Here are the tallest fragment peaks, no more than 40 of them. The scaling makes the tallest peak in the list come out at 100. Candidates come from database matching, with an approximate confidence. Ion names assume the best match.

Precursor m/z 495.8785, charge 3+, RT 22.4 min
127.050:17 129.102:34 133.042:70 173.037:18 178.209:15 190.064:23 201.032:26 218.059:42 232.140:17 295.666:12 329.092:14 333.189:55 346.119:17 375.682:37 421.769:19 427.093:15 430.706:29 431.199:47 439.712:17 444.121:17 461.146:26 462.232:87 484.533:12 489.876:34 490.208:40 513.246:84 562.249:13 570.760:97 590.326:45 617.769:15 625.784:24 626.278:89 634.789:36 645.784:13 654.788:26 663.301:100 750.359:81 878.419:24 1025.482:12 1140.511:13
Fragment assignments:
232.140,y2
333.189,y3
462.232,y4
590.326,y5
295.666,y5(2+)
750.359,y6
375.682,y6(2+)
878.419,y7
439.712,y7(2+)
1025.482,y8
513.246,y8(2+)
1140.511,y9
570.760,y9(2+)
634.789,y10(2+)
663.301,y11(2+)
218.059,b2
346.119,b3
461.146,b4
430.706,y7-H2O(2+)
431.199,y7-NH3(2+)
562.249,y9-NH3(2+)
625.784,y10-H2O(2+)
626.278,y10-NH3(2+)
654.788,y11-NH3(2+)
329.092,b3-NH3
444.121,b4-NH3
133.042,a1
190.064,a2
489.876,prec-H2O(3+)
490.208,prec-NH3(3+)
Possible identities:
1) C[Carbamidomethyl]GQDFQC[Carbamidomethyl]KETGR - almost certain, 99%
Mods: carbamidomethylation on C1 and carbamidomethylation on C7; Precursor error: +0.0 ppm; Share of listed intensity explained: 87%; Bond coverage: 10 of 11; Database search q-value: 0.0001; Measured neutral mass: 1484.614 Da; Residues the ladder does not order: G11-R12

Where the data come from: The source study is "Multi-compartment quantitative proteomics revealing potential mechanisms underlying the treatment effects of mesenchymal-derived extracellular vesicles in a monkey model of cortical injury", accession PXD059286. The sample was taken from Macaca mulatta. The sample: material: depleted plasma; health: cortical injury of primary motor cortex; time: 14 days after injury (before second infusion). Digestion: trypsin. Tandem mass spectra were obtained on Orbitrap Fusion Lumos by means of HCD fragmentation.